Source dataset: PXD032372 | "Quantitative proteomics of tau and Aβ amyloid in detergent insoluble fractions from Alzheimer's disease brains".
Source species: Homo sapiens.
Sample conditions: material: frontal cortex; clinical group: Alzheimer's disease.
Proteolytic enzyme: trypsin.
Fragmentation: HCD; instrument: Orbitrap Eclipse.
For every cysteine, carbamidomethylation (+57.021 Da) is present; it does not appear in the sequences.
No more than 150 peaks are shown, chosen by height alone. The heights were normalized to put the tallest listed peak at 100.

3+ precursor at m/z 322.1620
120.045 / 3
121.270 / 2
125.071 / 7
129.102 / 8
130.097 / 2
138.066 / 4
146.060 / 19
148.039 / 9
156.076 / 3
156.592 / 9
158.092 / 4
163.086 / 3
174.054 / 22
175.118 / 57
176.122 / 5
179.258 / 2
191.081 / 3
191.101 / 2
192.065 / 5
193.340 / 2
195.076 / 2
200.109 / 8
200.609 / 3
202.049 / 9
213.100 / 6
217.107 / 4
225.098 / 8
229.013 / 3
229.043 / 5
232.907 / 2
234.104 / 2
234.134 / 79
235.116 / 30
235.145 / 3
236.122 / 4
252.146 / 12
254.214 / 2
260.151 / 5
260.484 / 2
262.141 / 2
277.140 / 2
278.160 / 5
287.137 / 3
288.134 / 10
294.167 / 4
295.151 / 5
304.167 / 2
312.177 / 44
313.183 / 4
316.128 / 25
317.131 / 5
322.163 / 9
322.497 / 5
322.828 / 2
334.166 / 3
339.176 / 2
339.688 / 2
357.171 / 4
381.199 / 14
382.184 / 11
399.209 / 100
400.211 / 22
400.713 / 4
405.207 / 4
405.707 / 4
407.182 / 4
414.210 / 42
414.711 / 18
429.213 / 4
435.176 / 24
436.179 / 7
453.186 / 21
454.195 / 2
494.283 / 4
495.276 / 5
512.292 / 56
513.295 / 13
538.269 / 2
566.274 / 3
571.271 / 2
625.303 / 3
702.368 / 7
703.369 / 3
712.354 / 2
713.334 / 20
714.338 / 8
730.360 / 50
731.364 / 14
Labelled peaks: y2++ 156.592 | y1-NH3 158.092 | y1 175.118 | y1 isotope 176.122 | y3-H2O++ 191.101 | y3++ 200.109 | y3++ isotope 200.609 | b2-H2O 217.107 | int SH 225.098 | b2 235.116 | b2 isotope 236.122 | int PW[+31.9898]-CO 288.134 | y2-H2O 294.167 | y2-NH3 295.151 | y2 312.177 | y2 isotope 313.183 | int PW[+31.9898] 316.128 | int PW[+31.9898] isotope 317.131 | prec+++ 322.163 | prec+++ isotope 322.497 | prec+++ 2nd isotope 322.828 | y5-NH3++ 357.171 | y3-H2O 381.199 | y3-NH3 382.184 | y3 399.209 | y3 isotope 400.211 | y6-H2O++ 405.207 | y6-H2O++ isotope 405.707 | y6++ 414.210 | y6++ isotope 414.711 | int PW[+31.9898]I 429.213 | b3-H2O 435.176 | b3-H2O isotope 436.179 | b3 453.186 | y4-H2O 494.283 | y4 512.292 | y4 isotope 513.295 | b4 566.274 | y5-H2O 712.354 | y5-NH3 713.334 | y5-NH3 isotope 714.338 | y5 730.360 | y5 isotope 731.364
Rank 1: HPW[+31.9898]ISHR
Confidence: 0.90
Alternatives: -
Molecular formula: C43H61N15O11 | Monoisotopic mass: 963.4675 Da | Precursor error: -3.4 ppm | Intensity explained: 71% | Backbone bonds with an ion: 6 of 6 | Organism: Homo sapiens | Measured neutral mass: 963.464 Da | Order taken from the database: none